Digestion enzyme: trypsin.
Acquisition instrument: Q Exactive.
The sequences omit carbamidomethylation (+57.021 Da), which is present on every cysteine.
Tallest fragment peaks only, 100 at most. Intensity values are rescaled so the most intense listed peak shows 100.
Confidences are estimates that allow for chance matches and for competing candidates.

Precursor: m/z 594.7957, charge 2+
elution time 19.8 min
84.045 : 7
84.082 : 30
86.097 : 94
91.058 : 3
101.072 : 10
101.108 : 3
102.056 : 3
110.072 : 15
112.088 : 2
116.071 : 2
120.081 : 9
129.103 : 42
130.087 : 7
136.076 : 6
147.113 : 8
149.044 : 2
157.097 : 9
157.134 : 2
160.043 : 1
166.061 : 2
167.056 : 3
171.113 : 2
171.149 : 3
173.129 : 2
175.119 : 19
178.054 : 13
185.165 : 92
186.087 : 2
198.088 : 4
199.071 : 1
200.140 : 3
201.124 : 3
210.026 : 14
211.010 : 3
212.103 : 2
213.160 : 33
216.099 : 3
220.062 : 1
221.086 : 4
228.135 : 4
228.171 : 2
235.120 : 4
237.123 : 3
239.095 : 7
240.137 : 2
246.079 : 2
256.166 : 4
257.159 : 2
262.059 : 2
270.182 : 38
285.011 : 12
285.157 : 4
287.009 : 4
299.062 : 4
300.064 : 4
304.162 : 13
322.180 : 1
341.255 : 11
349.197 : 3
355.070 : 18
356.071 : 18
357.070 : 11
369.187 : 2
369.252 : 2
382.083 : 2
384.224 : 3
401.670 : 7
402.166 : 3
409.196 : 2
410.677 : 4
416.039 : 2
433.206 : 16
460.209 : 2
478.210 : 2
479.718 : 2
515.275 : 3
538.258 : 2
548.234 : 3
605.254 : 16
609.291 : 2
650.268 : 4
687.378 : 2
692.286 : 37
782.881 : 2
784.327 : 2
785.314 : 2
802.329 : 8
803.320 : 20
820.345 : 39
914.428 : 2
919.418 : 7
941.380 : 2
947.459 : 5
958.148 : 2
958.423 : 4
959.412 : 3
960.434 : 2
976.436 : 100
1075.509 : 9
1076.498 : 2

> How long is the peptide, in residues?
11 residues in total.

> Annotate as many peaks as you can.
84.045  imm E-H2O
86.097  imm L/I
101.072  imm Q
102.056  imm E
112.088  imm R-NH3
129.103  int. VG-CO
157.097  int. VG
175.119  y1
185.165  a2
198.088  int. QS-H2O
200.140  int. VQ-CO
213.160  b2
216.099  int. QS
228.135  int. VQ
256.166  int. VGV
270.182  b3
285.157  int. GVQ
304.162  y2
341.255  a4
369.252  b4
384.224  int. VGVQ
401.670  y7-H2O²⁺
402.166  y7-NH3²⁺
410.677  y7²⁺
433.206  y3
460.209  y8²⁺
479.718  y9-H2O²⁺
538.258  y10²⁺
548.234  y4
605.254  y5
692.286  y6
802.329  y7-H2O
803.320  y7-NH3
820.345  y7
919.418  y8
958.423  y9-H2O
959.412  y9-NH3
976.436  y9
1075.509  y10

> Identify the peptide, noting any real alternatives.
IVGVQSGDEER
ID confidence: 0.99

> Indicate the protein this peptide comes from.
COP9 signalosome complex subunit 1 (FUG_LOCUS477615, A0A2H3H340, Gibberella zeae), residues 195 to 205.

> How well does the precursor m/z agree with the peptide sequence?
Since the calculated m/z is 594.7964, the error works out to -1.2 ppm.

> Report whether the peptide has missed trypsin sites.
It has none.